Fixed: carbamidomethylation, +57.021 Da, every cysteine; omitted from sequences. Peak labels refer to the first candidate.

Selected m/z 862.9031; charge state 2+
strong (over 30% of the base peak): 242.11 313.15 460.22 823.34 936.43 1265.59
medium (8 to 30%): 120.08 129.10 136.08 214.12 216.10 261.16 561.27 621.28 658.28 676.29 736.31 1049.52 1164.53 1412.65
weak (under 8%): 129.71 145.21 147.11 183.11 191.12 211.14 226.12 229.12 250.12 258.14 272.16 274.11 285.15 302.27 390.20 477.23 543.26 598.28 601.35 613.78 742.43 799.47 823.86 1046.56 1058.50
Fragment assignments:
y1 +K 147.11
y2 +N 261.16
y3 +E 390.20
y4 +S 477.23
y6 +GS 621.28
y7 +D 736.31
y8 +S 823.34
y9 +L 936.43
y10 +I 1049.52
y11 +D 1164.53
y12 +T 1265.59
y13 +F 1412.65
b2 +[Formyl]-NV 242.11
b3 +A 313.15
b4 +F 460.22
b5 +T 561.27
b6 +D 676.29
y1-H2O 129.10
b5-H2O 543.26
b6-H2O 658.28
a2 214.12
a3 285.15
internal DI 229.12
immonium F 120.08
Peptide candidates:
1) [Formyl]-NVAFTDILSDGSSENK (90%)
Mods: formylation on the N-terminus
Error: +0.9 ppm
Matched intensity: 86%
Backbone bonds with an ion: 13 of 15
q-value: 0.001
Measured neutral mass: 1723.792 Da
Residues whose order the peaks leave open: N1-V2, G11-S12

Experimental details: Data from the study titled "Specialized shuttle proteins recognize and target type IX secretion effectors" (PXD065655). The biological material was derived from Flavobacterium johnsoniae. Sample conditions: strain: CJ1827 (streptomycin-resistant derivative of ATCC 17061); material: cell lysate; medium: Casitone Yeast Extract (CYE); extract: anti-GFP co-immunoprecipitation after DSSO cross-linking. Cleaved with trypsin. The measurements were made on Q Exactive Plus. Peaks come from MaxQuant's processed lists, in which most multiply charged fragments are given as 1+.